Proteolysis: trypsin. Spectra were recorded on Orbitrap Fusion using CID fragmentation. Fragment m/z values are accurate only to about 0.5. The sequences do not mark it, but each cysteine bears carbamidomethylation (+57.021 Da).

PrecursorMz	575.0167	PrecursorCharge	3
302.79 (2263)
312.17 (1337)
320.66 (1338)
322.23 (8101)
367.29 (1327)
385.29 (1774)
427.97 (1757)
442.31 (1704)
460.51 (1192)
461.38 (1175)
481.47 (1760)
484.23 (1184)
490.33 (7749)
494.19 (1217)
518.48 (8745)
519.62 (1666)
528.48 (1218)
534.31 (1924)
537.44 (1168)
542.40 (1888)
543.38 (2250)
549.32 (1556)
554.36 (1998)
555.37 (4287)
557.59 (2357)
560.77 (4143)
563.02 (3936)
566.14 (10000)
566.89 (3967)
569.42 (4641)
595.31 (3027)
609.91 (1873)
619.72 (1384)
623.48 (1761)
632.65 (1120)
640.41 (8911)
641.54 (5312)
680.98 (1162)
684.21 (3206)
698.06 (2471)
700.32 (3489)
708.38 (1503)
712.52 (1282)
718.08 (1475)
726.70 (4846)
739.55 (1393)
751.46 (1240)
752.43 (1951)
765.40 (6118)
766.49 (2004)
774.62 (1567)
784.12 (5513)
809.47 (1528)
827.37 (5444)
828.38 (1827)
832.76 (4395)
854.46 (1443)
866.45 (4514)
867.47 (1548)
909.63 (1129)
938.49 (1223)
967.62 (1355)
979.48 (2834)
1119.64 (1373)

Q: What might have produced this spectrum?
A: RYQRPLGLVPTIGPR (confident, 99%)

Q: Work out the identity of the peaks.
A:
  442.31 y4
  543.38 y5
  640.41 y6
  739.55 y7
  909.63 y9
  1119.64 y11
  560.77 y11^2
  784.12 y14^2
  302.79 b4^2
  542.40 b9^2
  698.06 b12^2
  726.70 b13^2
  312.17 y3-17
  569.42 precursor-18^3

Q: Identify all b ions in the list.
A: b4, b9, b12 and b13.

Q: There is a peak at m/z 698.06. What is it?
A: m/z 698.06 = b12^2; the first 12 residues (RYQRPLGLVPTI), charge 2+.

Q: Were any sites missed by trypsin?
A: After R1; 1 in total.